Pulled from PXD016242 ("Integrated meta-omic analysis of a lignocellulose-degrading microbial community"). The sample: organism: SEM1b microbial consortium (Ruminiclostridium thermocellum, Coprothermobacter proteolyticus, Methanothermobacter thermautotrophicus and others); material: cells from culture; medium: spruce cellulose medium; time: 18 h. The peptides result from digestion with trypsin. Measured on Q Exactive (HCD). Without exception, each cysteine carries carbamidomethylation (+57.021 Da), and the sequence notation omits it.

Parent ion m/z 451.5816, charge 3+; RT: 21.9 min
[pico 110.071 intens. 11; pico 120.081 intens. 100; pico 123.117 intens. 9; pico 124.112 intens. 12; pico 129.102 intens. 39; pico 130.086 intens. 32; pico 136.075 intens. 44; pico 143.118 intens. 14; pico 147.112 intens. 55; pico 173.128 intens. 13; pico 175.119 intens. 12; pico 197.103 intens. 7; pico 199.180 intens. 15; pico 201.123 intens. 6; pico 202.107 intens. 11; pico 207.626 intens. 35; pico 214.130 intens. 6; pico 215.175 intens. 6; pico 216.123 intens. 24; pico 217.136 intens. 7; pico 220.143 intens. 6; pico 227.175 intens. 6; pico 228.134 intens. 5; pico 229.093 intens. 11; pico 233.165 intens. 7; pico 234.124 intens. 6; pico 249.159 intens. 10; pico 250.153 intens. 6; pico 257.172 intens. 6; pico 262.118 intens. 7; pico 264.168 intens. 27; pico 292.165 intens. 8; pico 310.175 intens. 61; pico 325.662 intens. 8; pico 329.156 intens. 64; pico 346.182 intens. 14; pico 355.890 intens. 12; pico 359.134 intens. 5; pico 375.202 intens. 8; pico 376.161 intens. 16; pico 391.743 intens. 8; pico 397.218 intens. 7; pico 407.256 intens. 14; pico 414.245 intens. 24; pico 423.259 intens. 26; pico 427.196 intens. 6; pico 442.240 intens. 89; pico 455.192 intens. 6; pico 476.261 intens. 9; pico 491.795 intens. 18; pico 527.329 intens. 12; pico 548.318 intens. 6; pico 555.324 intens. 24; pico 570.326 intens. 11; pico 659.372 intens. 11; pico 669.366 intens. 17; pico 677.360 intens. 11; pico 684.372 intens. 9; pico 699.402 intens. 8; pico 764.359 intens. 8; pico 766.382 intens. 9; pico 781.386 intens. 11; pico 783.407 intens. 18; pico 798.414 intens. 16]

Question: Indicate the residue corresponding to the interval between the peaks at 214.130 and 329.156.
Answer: They sit 115.026 apart, and that matches aspartate (D) (residue mass 115.027).

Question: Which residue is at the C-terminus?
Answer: K (lysine).

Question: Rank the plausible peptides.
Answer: {"GRDILNNFLYK": "99%"}

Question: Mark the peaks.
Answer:
mz,ion
147.112,y1
310.175,y2
423.259,y3
570.326,y4
684.372,y5
798.414,y6
214.130,b2
329.156,b3
442.240,b4
555.324,b5
669.366,b6
783.407,b7
129.102,y1-H2O
130.086,y1-NH3
292.165,y2-H2O
781.386,y6-NH3
197.103,b2-NH3
766.382,b7-NH3
414.245,a4
527.329,a5
199.180,int(IL-CO)
227.175,int(IL)
228.134,int(LN)
229.093,int(NN)
234.124,int(NF-CO)
262.118,int(NF)
375.202,int(NFL)
376.161,int(NNF)
120.081,imm F
136.075,imm Y